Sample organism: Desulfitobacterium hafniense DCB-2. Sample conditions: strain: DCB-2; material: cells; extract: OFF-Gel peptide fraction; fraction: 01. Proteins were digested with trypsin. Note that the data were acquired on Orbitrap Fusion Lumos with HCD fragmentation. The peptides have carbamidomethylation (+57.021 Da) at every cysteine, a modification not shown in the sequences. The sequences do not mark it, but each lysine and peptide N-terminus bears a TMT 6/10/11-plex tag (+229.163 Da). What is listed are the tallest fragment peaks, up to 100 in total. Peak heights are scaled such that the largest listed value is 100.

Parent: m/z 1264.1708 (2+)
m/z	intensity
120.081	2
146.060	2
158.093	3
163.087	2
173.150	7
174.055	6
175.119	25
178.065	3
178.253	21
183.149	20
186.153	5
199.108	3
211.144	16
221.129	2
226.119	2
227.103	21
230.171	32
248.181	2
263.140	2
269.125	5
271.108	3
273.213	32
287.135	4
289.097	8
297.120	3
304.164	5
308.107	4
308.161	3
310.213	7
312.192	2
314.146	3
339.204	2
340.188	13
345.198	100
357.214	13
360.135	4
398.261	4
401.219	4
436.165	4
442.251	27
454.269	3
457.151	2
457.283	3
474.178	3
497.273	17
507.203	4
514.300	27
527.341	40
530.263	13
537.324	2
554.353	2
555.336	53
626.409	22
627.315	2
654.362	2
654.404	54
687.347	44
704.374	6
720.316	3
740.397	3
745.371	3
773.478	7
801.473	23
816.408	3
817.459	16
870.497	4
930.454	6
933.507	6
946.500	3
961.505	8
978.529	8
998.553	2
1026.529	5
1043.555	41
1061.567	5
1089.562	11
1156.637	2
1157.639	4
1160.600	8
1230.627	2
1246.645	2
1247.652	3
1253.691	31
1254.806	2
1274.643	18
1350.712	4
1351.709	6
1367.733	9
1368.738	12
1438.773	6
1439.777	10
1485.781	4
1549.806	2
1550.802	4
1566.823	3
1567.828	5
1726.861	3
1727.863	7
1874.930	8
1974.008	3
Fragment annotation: 175.119 = y1 +R | 304.164 = y2 +E | 514.300 = y4 +PI | 704.374 = y5 +W(+3.99) | 817.459 = y6 +I | 946.500 = y7 +E | 1043.555 = y8 +P | 1156.637 = y9 +I | 1253.691 = y10 +P | 1367.733 = y11 +N | 1438.773 = y12 +A | 1566.823 = y13 +Q | 1726.861 = y14 +C | 345.198 = b1 +D | 442.251 = b2 +P | 555.336 = b3 +I | 654.404 = b4 +V | 801.473 = b5 +F | 961.505 = b6 +C | 1089.562 = b7 +Q | 1160.600 = b8 +A | 1274.643 = b9 +N | 158.093 = y1-NH3 | 287.135 = y2-NH3 | 497.273 = y4-NH3 | 687.347 = y5-NH3 | 1026.529 = y8-NH3 | 1350.712 = y11-NH3 | 1549.806 = y13-NH3 | 537.324 = b3-H2O | 527.341 = a3 | 626.409 = a4 | 773.478 = a5 | 933.507 = a6 | 1061.567 = a7 | 1246.645 = a9 | 183.149 = internal PI-CO | 199.108 = internal PE-CO | 211.144 = internal PI | 227.103 = internal PE | 289.097 = internal CQ | 308.107 = internal FC | 310.213 = internal PIV | 314.146 = internal QAN | 340.188 = internal IPE | 360.135 = internal CQA | 401.219 = internal IW(+3.99)P | 436.165 = internal FCQ | 457.283 = internal PIVF | 474.178 = internal CQAN | 507.203 = internal FCQA | 530.263 = internal PEIW(+3.99) | 627.315 = internal PEIW(+3.99)P | 740.397 = internal PIPEIW(+3.99) | 745.371 = internal PIVFCQ | 120.081 = immonium F | 230.171 = intact tag | 1247.652 = a9+i | 1351.709 = y11-NH3+i | 1368.738 = y11+i | 1439.777 = y12+i | 1550.802 = y13-NH3+i | 1567.828 = y13+i
Possible peptides:
- DPIVFCQANPIPEIW(+3.99)PIER | 0.90
Modifications: oxidation to kynurenine on W15 | Precursor mass error: +5.0 ppm | Explained intensity: 82% | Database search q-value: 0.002 | Protein: Malate dehydrogenase (Oxaloacetate-decarboxylating) (NADP(+)) (Dhaf_3085, B8G047) | Residues: 284-302 | Order taken from the database: P16-I17